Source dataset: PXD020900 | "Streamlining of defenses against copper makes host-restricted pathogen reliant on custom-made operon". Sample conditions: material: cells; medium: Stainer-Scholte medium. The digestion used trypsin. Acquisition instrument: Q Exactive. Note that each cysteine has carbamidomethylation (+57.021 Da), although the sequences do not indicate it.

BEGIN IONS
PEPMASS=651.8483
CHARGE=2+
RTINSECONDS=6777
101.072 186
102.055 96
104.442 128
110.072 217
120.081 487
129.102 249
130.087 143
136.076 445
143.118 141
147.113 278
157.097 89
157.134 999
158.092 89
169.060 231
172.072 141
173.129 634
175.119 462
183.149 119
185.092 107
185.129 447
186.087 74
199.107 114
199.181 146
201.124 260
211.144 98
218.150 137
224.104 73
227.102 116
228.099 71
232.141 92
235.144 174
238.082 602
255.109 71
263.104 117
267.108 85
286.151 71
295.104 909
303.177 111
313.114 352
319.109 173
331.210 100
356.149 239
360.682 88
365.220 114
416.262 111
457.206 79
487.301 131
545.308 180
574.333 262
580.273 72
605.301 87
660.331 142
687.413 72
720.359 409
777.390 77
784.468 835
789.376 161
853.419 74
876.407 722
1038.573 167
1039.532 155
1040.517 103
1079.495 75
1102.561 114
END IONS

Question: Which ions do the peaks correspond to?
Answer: 175.119 [y1], 232.141 [y2], 331.210 [y3], 487.301 [y5], 574.333 [y6], 687.413 [y7], 784.468 [y8], 1102.561 [y12], 201.124 [b2], 158.092 [y1-NH3], 1038.573 [y12-CH4SO], 173.129 [a2], 172.072 [internal GGG], 319.109 [internal GGGM[Oxidation]]

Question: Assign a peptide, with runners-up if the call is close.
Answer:
1. SLGGGM[Oxidation]PISGVVGR, probability 99%

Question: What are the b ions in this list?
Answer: b2.

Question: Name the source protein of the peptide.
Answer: 4-aminobutyrate transaminase (gabT_1, A0ABR4RCY6), residues 268 to 281.

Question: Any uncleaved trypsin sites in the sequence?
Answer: Count: 0.